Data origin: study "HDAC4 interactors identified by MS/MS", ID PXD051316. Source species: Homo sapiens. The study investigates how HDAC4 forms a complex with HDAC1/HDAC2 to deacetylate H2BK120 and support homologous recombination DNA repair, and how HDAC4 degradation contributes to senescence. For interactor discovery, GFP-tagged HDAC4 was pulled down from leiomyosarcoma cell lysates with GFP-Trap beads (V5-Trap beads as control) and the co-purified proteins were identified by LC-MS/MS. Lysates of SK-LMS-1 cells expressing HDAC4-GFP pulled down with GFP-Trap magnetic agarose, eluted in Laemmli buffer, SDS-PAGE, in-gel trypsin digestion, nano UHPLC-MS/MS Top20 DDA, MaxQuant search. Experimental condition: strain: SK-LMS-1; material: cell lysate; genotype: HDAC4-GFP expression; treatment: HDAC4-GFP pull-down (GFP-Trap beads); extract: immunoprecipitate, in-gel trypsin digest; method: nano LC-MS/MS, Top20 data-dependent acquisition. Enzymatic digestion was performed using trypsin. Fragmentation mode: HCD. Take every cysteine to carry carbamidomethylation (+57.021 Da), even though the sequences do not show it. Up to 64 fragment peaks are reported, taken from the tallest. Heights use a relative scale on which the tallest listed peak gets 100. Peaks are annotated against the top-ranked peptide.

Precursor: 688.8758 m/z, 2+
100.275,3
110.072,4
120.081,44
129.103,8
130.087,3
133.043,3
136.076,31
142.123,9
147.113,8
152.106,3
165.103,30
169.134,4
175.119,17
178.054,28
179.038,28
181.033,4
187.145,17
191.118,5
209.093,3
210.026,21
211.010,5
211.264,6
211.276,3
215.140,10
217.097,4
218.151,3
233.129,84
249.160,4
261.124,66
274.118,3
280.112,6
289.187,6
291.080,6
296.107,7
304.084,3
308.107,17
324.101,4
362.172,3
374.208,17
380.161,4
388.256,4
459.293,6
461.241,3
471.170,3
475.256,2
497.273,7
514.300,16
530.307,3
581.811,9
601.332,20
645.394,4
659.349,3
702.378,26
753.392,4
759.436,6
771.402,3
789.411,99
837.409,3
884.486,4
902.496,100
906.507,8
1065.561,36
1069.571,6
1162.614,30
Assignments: {"175.119": "y1", "514.300": "y4", "601.332": "y5", "702.378": "y6", "789.411": "y7", "902.496": "y8", "1065.561": "y9", "1162.614": "y10", "581.811": "y10^2+", "215.140": "b2", "475.256": "b4", "497.273": "y4-NH3", "771.402": "y7-H2O", "884.486": "y8-H2O", "187.145": "a2", "233.129": "internal PY-CO", "261.124": "internal PY", "362.172": "internal TPY", "374.208": "internal PYL", "461.241": "internal PYLS", "136.076": "immonium Y"}
Best hit: LTPYLSTSPLER
Confidence in the match: 0.99
Alternative assignments: none
Modifications: none
Precursor mass error: +1.7 ppm
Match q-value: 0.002
Protein match: Histone deacetylase 4 (HDAC4, P56524)
Location: 393-404
Precursor neutral mass: 1375.737 Da